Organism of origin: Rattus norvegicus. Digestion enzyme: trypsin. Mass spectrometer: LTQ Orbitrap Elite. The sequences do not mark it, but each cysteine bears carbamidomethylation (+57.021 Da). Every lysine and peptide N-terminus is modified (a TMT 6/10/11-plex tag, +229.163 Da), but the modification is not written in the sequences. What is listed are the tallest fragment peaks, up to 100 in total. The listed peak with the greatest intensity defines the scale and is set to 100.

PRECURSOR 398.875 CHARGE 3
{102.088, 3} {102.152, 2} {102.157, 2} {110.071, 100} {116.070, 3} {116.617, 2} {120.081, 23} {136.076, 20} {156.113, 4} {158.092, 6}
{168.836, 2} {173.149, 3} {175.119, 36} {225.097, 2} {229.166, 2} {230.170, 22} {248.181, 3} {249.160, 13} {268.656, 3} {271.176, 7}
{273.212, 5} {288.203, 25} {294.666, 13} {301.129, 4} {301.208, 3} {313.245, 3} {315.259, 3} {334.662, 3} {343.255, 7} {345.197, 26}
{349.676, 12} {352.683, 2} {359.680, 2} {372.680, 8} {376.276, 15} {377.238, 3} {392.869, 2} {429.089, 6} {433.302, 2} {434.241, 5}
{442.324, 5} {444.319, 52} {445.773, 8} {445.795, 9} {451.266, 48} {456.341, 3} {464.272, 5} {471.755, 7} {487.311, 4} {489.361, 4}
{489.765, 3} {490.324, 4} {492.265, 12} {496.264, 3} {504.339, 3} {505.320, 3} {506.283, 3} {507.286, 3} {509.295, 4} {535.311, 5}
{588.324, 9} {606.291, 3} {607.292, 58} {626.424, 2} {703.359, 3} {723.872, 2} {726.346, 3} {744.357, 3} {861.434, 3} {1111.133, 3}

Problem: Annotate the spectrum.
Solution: {"imm. H": 110.07, "imm. F": 120.08, "imm. Y": 136.08, "y(1)-NH3": 158.09, "y(1)": 175.12, "whole tag": 230.17, "y(2)-NH3": 271.18, "y(2)": 288.20, "y(4)++": 294.67, "HY internal": 301.13, "b(1)": 345.20, "b(4)++": 372.68, "p-H2O+++": 392.87, "y(3)-NH3": 434.24, "y(3)": 451.27, "a(2)": 464.27, "b(2)": 492.27, "y(4)": 588.32, "b(3)": 607.29, "y(5)": 703.36, "b(4)-H2O": 726.35, "b(4)": 744.36}

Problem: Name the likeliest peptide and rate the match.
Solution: DFDHYIR
ID confidence: 99%
Next best: none close